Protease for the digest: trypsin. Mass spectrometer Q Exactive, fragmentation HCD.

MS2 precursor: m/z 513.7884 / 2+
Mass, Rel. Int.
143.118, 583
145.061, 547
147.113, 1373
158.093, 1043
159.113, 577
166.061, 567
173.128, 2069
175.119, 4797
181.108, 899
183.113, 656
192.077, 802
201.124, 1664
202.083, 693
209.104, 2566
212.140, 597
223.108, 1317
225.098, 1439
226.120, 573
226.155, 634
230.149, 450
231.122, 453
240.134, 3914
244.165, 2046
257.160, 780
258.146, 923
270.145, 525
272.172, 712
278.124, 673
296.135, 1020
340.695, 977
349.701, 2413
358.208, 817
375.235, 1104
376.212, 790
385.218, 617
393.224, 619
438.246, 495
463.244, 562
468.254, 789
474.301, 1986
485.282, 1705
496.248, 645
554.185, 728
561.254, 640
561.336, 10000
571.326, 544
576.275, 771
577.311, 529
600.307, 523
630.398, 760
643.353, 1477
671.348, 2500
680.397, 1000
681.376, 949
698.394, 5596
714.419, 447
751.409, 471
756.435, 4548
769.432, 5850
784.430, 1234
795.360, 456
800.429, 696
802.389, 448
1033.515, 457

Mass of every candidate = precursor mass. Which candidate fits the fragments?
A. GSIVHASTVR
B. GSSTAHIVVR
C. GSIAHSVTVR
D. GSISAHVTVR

C fits best.

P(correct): 99%
Marked peaks:
b2: 145.061
y1-NH3: 158.093
SI-CO internal: 173.128
y1: 175.119
AH-CO internal: 181.108
SI-H2O internal: 183.113
SI internal: 201.124
AH internal: 209.104
HS internal: 225.098
a3: 230.149
b3-H2O: 240.134
y2-NH3: 257.160
b3: 258.146
AHS-H2O internal: 278.124
AHS internal: 296.135
y6-H2O^2: 340.695
y6^2: 349.701
y3-NH3: 358.208
y3: 375.235
y7-H2O^2: 376.212
y7^2: 385.218
y4: 474.301
y9^2: 485.282
y5: 561.336
y6: 698.394
y7: 769.432